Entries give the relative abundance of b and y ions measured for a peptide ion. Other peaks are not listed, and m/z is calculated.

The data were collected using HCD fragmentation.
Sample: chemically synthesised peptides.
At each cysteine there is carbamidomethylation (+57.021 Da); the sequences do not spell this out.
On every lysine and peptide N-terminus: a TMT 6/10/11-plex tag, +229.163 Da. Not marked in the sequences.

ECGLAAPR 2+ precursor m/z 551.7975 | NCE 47
175.119 [697] (y1)
272.172 [540] (y2)
343.209 [171] (y3)
359.213 [408] (b1)
414.246 [145] (y4)
519.243 [211] (b2)
527.330 [53] (y5)
576.265 [1000] (b3)
584.352 [132] (y6)
689.349 [895] (b4)
744.382 [263] (y7)
760.386 [592] (b5)
831.423 [105] (b6)

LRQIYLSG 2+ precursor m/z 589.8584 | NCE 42
163.071 [524] (y2)
276.155 [37] (y3)
343.254 [159] (b1)
370.753 [634] (b4 2+)
452.284 [1000] (b5 2+)
499.355 [354] (b2)
508.826 [256] (b6 2+)
552.342 [85] (b7 2+)
627.414 [159] (b3)
740.498 [293] (b4)
836.462 [49] (y7)
903.561 [342] (b5)
1016.645 [37] (b6)

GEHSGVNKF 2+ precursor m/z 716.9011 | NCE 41
287.192 [370] (b1)
416.234 [1000] (b2)
523.344 [340] (y2)
553.293 [660] (b3)
637.387 [730] (y3)
640.325 [730] (b4)
697.347 [490] (b5)
793.477 [480] (y5)
796.415 [240] (b6)
880.509 [680] (y6)
910.458 [510] (b7)

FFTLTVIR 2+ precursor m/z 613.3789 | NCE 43
175.119 [1000] (y1)
288.203 [110] (y2)
377.239 [400] (b1)
387.271 [90] (y3)
488.319 [60] (y4)
524.307 [290] (b2)
601.403 [80] (y5)
625.355 [550] (b3)
702.451 [100] (y6)
738.439 [410] (b4)
839.486 [440] (b5)
849.519 [220] (y7)
938.555 [60] (b6)

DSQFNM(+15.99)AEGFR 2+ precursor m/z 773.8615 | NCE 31
175.119 [480] (y1)
322.187 [50] (y2)
345.197 [750] (b1)
379.209 [1000] (y3)
432.229 [170] (b2)
508.251 [50] (y4)
560.288 [330] (b3)
579.289 [230] (y5)
707.356 [290] (b4)
821.399 [320] (b5)
840.367 [80] (y7)
968.435 [120] (b6)
987.435 [70] (y8)
1039.472 [140] (b7)
1115.494 [50] (y9)
1168.514 [380] (b8)
1202.526 [290] (y10)
1225.536 [60] (b9)
1372.604 [170] (b10)

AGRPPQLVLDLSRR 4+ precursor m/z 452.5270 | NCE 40
166.114 [20] (y2 2+)
175.119 [540] (y1)
209.630 [60] (y3 2+)
257.669 [120] (b3 2+)
266.172 [1000] (y4 2+)
301.207 [100] (b1)
306.195 [70] (b4 2+)
323.685 [40] (y5 2+)
331.220 [20] (y2)
354.721 [80] (b5 2+)
358.229 [130] (b2)
380.227 [50] (y6 2+)
399.575 [10] (y10 3+)
418.252 [100] (y3)
418.751 [320] (b6 2+)
429.761 [70] (y7 2+)
431.926 [20] (y11 3+)
475.293 [330] (b7 2+)
486.303 [100] (y8 2+)
502.967 [10] (y13 3+)
524.827 [200] (b8 2+)
531.336 [70] (y4)
544.996 [10] (b13 3+)
550.333 [70] (y9 2+)
581.369 [80] (b9 2+)
598.859 [150] (y10 2+)
638.882 [420] (b10 2+)
646.363 [40] (y5)
647.385 [90] (y11 2+)
695.424 [10] (b11 2+)
708.435 [20] (b5)
725.436 [10] (y12 2+)
738.940 [10] (b12 2+)
759.447 [50] (y6)
836.494 [30] (b6)
858.516 [10] (y7)
949.578 [30] (b7)
971.600 [20] (y8)
1048.646 [50] (b8)

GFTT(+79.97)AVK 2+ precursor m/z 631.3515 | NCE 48
287.192 [720] (b1)
376.276 [1000] (y1)
434.260 [400] (b2)
475.344 [240] (y2)
535.308 [170] (b3)
546.381 [230] (y3)

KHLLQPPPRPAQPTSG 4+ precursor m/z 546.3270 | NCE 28
163.071 [130] (y2)
360.243 [70] (b5 3+)
361.172 [60] (y4)
362.747 [20] (b2 2+)
392.594 [10] (b6 3+)
419.289 [40] (b3 2+)
475.831 [70] (b4 2+)
509.329 [10] (b9 3+)
539.860 [200] (b5 2+)
552.793 [10] (y11 2+)
565.359 [70] (b11 3+)
608.045 [1000] (b12 3+)
640.396 [10] (b13 3+)
674.079 [280] (b14 3+)

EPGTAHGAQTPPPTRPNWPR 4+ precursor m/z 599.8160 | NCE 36
175.119 [512] (y1)
272.172 [47] (y2)
359.213 [326] (b1)
374.205 [47] (y9 3+)
406.556 [47] (y10 3+)
411.719 [372] (b6 2+)
413.228 [186] (y6 2+)
440.230 [698] (b7 2+)
475.748 [465] (b8 2+)
512.278 [163] (y8 2+)
539.778 [395] (b9 2+)
560.804 [419] (y9 2+)
571.297 [140] (y15 3+)
572.294 [70] (y4)
590.301 [349] (b10 2+)
594.976 [93] (y16 3+)
609.331 [1000] (y10 2+)
614.335 [419] (b4)
638.828 [47] (b11 2+)
659.854 [209] (y11 2+)
669.347 [93] (y5)
680.017 [116] (y19 3+)
685.372 [1000] (b5)
723.884 [116] (y12 2+)
759.402 [233] (y13 2+)
787.913 [582] (y14 2+)
822.431 [163] (b6)
825.448 [140] (y6)
1120.601 [93] (y9)

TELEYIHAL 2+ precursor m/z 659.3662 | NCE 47
132.102 [20] (y1)
203.139 [10] (y2)
331.218 [130] (b1)
340.198 [60] (y3)
460.260 [500] (b2)
573.345 [360] (b3)
702.387 [1000] (b4)
865.450 [230] (b5)
978.535 [10] (b6)